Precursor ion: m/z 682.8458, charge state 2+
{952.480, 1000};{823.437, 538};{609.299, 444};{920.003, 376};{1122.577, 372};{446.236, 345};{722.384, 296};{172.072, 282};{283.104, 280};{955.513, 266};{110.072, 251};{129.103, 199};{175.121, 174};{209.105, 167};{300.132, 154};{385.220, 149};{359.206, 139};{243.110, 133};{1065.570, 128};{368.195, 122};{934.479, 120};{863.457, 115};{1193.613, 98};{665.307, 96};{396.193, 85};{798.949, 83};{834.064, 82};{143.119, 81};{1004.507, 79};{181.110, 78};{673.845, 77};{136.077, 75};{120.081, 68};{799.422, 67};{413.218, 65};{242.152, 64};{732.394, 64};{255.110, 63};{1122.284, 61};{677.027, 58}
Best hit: GNAGIETLYSPSR (0.99)
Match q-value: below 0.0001 | Protein match: Molybdopterin oxidoreductase Fe4S4 domain protein (DEACI_1011, A0A8S0W260) | Taxon: Acididesulfobacillus acetoxydans | Neutral mass: 1363.677 Da | Order not fixed by the main ion series: G1-N2, P11-S12
Peaks accounted for:
175.121 y1
359.206 y3
446.236 y4
609.299 y5
722.384 y6
823.437 y7
952.480 y8
1065.570 y9
1122.577 y10
1193.613 y11
172.072 b2
243.110 b3
300.132 b4
413.218 b5
934.479 y8-H2O
283.104 b4-NH3
396.193 b5-NH3
385.220 a5
673.845 p-H2O 2+
242.152 internal-AGI
136.077 imm Y

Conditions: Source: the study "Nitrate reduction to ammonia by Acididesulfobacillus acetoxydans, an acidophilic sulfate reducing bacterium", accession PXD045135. The sample was obtained from Acididesulfobacillus acetoxydans. Recorded for this sample: strain: DSM 29876; material: cells; medium: anoxic basal medium with glycerol and yeast extract; time: mid-exponential phase; treatment: sulfate as electron acceptor (20 mM sulfate). The proteins were cleaved with trypsin. The spectra come from Orbitrap Exploris 480, and fragmentation was by HCD.